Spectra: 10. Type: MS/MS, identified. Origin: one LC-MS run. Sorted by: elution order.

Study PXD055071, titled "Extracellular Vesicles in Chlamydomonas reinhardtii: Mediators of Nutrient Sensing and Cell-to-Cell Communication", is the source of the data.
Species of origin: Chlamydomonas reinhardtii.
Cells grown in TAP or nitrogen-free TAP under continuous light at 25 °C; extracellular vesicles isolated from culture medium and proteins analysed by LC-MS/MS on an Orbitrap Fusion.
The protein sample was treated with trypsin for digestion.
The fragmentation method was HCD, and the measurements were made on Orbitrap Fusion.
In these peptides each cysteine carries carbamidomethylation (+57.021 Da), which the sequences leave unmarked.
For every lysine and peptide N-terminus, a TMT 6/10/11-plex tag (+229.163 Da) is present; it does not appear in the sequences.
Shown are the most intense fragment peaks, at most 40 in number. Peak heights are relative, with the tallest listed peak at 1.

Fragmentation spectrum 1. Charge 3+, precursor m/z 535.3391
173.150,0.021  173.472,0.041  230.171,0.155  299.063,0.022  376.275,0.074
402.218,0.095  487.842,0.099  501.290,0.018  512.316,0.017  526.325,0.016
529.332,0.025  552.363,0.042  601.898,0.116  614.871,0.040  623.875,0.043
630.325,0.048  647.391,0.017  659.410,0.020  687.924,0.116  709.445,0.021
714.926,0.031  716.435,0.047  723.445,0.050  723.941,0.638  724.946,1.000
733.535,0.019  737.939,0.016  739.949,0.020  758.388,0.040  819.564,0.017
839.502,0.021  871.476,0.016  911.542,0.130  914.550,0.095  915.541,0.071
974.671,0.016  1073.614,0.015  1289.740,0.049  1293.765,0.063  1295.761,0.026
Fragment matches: 376.275 is y1 +K | 733.535 is y2 +K | 974.671 is y5 +GAL | 487.842 is y5²⁺ | 552.363 is y6²⁺ +E | 601.898 is y7²⁺ +V | 659.410 is y8²⁺ +D | 402.218 is b2 +GD | 501.290 is b3 +V | 630.325 is b4 +E | 758.388 is b6 +GA | 871.476 is b7 +L | 614.871 is b8²⁺ +K | 529.332 is precursor-H2O³⁺ | 230.171 is intact tag
Candidate: GDVEGALKK [secure, 99%]

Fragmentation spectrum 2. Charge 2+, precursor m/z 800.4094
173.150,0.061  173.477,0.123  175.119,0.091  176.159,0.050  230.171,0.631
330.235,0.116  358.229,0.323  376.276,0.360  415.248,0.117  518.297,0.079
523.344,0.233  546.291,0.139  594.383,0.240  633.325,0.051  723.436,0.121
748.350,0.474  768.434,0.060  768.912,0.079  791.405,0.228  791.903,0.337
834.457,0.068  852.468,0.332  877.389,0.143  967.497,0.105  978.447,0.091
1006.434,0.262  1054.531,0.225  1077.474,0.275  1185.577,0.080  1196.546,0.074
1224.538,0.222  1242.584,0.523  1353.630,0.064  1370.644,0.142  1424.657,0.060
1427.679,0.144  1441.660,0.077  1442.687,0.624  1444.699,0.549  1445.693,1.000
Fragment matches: 376.276 is y1 +K | 523.344 is y2 +F | 594.383 is y3 +A | 852.468 is y5 +EE | 967.497 is y6 +D | 1054.531 is y7 +S | 1185.577 is y8 +M | 1242.584 is y9 +G | 358.229 is b1 +Q | 415.248 is b2 +G | 546.291 is b3 +M | 633.325 is b4 +S | 748.350 is b5 +D | 877.389 is b6 +E | 1006.434 is b7 +E | 1077.474 is b8 +A | 1224.538 is b9 +F | 834.457 is y5-H2O | 330.235 is a1 | 518.297 is a3 | 978.447 is a7 | 1196.546 is a9 | 791.405 is precursor-H2O²⁺ | 791.903 is precursor-NH3²⁺ | 230.171 is intact tag
Candidate: QGMSDEEAFK [secure, 99%]

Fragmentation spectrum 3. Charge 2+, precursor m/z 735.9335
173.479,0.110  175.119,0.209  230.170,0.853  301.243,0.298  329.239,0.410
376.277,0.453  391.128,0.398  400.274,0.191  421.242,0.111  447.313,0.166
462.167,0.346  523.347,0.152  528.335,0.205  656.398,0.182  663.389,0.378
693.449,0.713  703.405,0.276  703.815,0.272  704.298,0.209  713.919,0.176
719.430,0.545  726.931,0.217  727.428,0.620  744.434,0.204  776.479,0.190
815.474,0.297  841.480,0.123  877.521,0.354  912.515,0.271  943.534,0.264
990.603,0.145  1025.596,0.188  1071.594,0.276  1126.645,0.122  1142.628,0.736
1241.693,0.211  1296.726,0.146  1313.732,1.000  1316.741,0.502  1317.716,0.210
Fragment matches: 175.119 is y1 +R | 744.434 is y8 | 815.474 is y9 +A | 943.534 is y10 +Q | 1071.594 is y11 +Q | 1142.628 is y12 +A | 329.239 is b1 +V | 400.274 is b2 +A | 528.335 is b3 +Q | 656.398 is b4 +Q | 727.428 is b5 +A | 841.480 is b7 +GG | 912.515 is b8 +A | 1025.596 is b9 +I | 1126.645 is b10 +T | 301.243 is a1 | 726.931 is precursor-H2O²⁺ | 230.170 is intact tag
Candidate: VAQQAGGAITLGR [secure, 99%]

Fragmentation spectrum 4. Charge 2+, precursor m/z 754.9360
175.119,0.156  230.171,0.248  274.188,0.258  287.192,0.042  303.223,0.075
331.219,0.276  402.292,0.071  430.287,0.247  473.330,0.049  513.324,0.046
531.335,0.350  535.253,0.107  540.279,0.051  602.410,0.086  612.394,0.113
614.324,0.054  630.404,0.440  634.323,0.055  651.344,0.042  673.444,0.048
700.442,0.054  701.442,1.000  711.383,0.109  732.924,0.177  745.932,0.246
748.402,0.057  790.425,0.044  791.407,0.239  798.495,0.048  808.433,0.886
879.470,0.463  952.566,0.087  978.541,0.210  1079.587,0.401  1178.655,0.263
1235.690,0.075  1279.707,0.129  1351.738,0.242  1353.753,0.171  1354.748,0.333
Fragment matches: 175.119 is y1 +R | 274.188 is y2 +V | 614.324 is y6 | 711.383 is y7 +P | 808.433 is y8 +P | 879.470 is y9 +A | 978.541 is y10 +V | 1079.587 is y11 +T | 1178.655 is y12 +V | 331.219 is b1 +T | 430.287 is b2 +V | 531.335 is b3 +T | 630.404 is b4 +V | 701.442 is b5 +A | 798.495 is b6 +P | 952.566 is b8 +PG | 1235.690 is b11 +PGE | 540.279 is y5-NH3 | 790.425 is y8-H2O | 791.407 is y8-NH3 | 513.324 is b3-H2O | 612.394 is b4-H2O | 303.223 is a1 | 402.292 is a2 | 602.410 is a4 | 673.444 is a5 | 745.932 is precursor-H2O²⁺ | 535.253 is PPGPGE internal | 230.171 is intact tag
Candidate: TVTVAPPGPGEVR [secure, 99%]

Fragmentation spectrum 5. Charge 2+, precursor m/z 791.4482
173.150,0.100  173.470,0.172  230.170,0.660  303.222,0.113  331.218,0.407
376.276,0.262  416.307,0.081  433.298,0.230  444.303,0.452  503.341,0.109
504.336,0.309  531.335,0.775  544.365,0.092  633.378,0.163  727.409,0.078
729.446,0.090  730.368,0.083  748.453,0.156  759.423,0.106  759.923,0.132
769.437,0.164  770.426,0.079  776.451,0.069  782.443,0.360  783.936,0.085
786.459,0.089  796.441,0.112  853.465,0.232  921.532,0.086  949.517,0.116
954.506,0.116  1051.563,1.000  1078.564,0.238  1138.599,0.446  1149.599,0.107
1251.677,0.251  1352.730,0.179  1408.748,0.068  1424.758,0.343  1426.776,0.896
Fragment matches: 376.276 is y1 +K | 433.298 is y2 +G | 504.336 is y3 +A | 633.378 is y4 +E | 796.441 is y5 +Y | 853.465 is y6 +G | 954.506 is y7 +T | 1051.563 is y8 +P | 1138.599 is y9 +S | 1251.677 is y10 +L | 331.218 is b1 +T | 444.303 is b2 +L | 531.335 is b3 +S | 786.459 is b6 +PTG | 949.517 is b7 +Y | 1078.564 is b8 +E | 1149.599 is b9 +A | 303.222 is a1 | 416.307 is a2 | 503.341 is a3 | 921.532 is a7 | 782.443 is precursor-H2O²⁺ | 230.170 is intact tag
Candidate: TLSPTGYEAGK [secure, 99%]

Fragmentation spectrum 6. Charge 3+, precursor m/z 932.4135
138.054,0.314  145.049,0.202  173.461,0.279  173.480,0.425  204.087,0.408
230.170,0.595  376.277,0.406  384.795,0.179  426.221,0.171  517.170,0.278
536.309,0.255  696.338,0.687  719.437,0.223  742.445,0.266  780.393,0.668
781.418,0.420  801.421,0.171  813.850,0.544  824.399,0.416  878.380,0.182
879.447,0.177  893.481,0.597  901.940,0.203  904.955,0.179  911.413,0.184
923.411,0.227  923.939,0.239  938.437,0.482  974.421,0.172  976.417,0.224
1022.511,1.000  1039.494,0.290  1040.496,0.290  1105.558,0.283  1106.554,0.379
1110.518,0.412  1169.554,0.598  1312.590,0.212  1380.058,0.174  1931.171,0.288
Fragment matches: 376.277 is y1 +K | 536.309 is y2 +C | 696.338 is y3 +C | 824.399 is y4 +Q | 938.437 is y5 +N | 1039.494 is y6 +T | 1110.518 is y7 +A | 1312.590 is y9 +SD | 813.850 is y12²⁺ +PGC | 780.393 is b4 | 893.481 is b5 +I | 1022.511 is b6 +E | 1169.554 is b7 +M[Oxidation] | 1105.558 is b7-CH4SO | 517.170 is PGCSD internal | 230.170 is intact tag | 1040.496 is y6 isotope | 1106.554 is b7-CH4SO isotope
Candidate: ICYNIEM[Oxidation]PGCSDATNQCCK [secure, 99%]

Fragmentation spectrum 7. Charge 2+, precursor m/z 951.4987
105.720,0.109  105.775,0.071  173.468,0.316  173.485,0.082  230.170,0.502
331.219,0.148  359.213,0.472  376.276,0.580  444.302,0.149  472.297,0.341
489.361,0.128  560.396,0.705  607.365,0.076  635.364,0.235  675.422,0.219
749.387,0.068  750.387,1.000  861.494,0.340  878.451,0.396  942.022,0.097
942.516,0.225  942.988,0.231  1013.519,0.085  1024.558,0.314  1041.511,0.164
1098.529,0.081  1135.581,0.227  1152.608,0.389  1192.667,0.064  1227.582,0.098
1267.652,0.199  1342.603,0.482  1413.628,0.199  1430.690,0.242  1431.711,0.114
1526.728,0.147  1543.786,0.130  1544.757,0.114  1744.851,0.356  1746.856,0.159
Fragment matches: 376.276 is y1 +K | 489.361 is y2 +I | 560.396 is y3 +A | 675.422 is y4 +D | 861.494 is y6 +GE | 1024.558 is y7 +Y | 1152.608 is y8 +Q | 1267.652 is y9 +D | 1430.690 is y10 +Y | 1543.786 is y11 +I | 359.213 is b1 +E | 472.297 is b2 +I | 635.364 is b3 +Y | 750.387 is b4 +D | 878.451 is b5 +Q | 1041.511 is b6 +Y | 1098.529 is b7 +G | 1227.582 is b8 +E | 1342.603 is b9 +D | 1413.628 is b10 +A | 1526.728 is b11 +I | 1135.581 is y8-NH3 | 331.219 is a1 | 444.302 is a2 | 607.365 is a3 | 1013.519 is a6 | 942.988 is precursor-NH3²⁺ | 230.170 is intact tag
Candidate: EIYDQYGEDAIK [secure, 99%]

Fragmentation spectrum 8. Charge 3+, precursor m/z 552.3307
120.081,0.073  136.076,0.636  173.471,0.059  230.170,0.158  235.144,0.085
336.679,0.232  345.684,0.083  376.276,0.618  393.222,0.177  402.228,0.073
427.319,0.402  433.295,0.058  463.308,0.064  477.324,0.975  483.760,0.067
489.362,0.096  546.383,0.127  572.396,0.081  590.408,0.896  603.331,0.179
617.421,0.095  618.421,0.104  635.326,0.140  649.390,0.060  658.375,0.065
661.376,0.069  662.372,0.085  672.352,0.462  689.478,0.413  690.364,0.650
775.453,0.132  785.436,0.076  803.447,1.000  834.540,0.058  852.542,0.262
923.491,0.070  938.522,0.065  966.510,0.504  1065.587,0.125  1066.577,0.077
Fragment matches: 376.276 is y1 +K | 477.324 is y2 +T | 590.408 is y3 +L | 689.478 is y4 +V | 852.542 is y5 +Y | 603.331 is b4 | 690.364 is b5 +S | 803.447 is b6 +L | 966.510 is b7 +Y | 1065.587 is b8 +V | 572.396 is y3-H2O | 672.352 is b5-H2O | 785.436 is b6-H2O | 662.372 is a5 | 775.453 is a6 | 938.522 is a7 | 136.076 is imm Y | 230.170 is intact tag
Candidate: GSTQSLYVLTK [secure, 99%]

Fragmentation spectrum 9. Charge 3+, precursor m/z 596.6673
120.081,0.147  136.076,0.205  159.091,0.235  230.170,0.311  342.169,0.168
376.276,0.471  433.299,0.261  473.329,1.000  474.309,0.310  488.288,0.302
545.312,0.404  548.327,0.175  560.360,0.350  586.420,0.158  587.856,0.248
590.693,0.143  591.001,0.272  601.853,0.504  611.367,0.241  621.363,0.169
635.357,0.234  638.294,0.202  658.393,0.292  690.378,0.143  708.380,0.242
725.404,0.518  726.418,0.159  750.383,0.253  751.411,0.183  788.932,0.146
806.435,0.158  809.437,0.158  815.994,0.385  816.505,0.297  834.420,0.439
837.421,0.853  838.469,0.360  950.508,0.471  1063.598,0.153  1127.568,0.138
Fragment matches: 474.309 is y4 | 611.367 is y5 +H | 725.404 is y6 +N | 708.380 is b4 | 837.421 is b5 +E | 950.508 is b6 +I | 1063.598 is b7 +L | 690.378 is b4-H2O | 591.001 is precursor-NH3³⁺ | 136.076 is imm Y | 230.170 is intact tag
Candidate: YVESEILNHSVLR [secure, 99%]

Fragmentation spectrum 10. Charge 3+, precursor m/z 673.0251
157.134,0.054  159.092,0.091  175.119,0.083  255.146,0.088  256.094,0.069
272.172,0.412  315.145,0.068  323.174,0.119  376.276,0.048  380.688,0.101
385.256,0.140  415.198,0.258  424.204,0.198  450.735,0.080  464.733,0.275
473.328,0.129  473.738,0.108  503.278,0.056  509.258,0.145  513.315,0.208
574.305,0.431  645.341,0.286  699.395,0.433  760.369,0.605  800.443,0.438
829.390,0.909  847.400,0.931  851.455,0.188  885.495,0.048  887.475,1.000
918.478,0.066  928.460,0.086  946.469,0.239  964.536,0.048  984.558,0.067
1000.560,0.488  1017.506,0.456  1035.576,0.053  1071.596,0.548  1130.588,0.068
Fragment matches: 175.119 is y1 +R | 272.172 is y2 +P | 385.256 is y3 +I | 513.315 is y4 +Q | 699.395 is y5 +W | 800.443 is y6 +T | 887.475 is y7 +S | 1000.560 is y8 +L | 1071.596 is y9 +A | 574.305 is b4 | 645.341 is b5 +A | 760.369 is b6 +D | 847.400 is b7 +S | 946.469 is b8 +V | 1017.506 is b9 +A | 1130.588 is b10 +L | 255.146 is y2-NH3 | 829.390 is b7-H2O | 928.460 is b8-H2O | 918.478 is a8 | 315.145 is WQ internal | 159.092 is imm W
Candidate: ADSAADSVALSTWQIPR [secure, 99%]